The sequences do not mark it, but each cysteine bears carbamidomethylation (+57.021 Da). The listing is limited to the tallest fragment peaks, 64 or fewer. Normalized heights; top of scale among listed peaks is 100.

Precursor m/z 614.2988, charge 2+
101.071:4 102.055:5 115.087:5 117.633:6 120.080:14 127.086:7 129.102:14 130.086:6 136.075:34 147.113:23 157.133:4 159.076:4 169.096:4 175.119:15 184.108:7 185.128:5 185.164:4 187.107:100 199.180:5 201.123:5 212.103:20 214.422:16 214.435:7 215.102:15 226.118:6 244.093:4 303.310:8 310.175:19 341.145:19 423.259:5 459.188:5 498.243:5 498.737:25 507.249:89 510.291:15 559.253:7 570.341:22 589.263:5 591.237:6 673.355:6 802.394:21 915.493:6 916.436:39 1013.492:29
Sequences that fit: {"DVPNEYSIYK": "very strong, 99%"}
PTMs: none; Calculated monoisotopic mass: 1226.5819 Da; Residues the ladder does not order: D1-V2
Fragment matches: immonium E (102.055), y1-H2O (129.102), y1-NH3 (130.086), immonium Y (136.075), y1 (147.113), internal PN-CO (184.108), a2 (187.107), internal SI (201.123), internal PN (212.103), b2 (215.102), internal NE (244.093), y2 (310.175), internal PNE (341.145), y3 (423.259), y8-H2O^2 (498.243), y8-NH3^2 (498.737), y8^2 (507.249), y4 (510.291), internal PNEYS (591.237), y5 (673.355), y6 (802.394), y7 (916.436), y8 (1013.492)

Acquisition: Protein digestion was performed with trypsin. What were the spectra measured on? Q Exactive HF.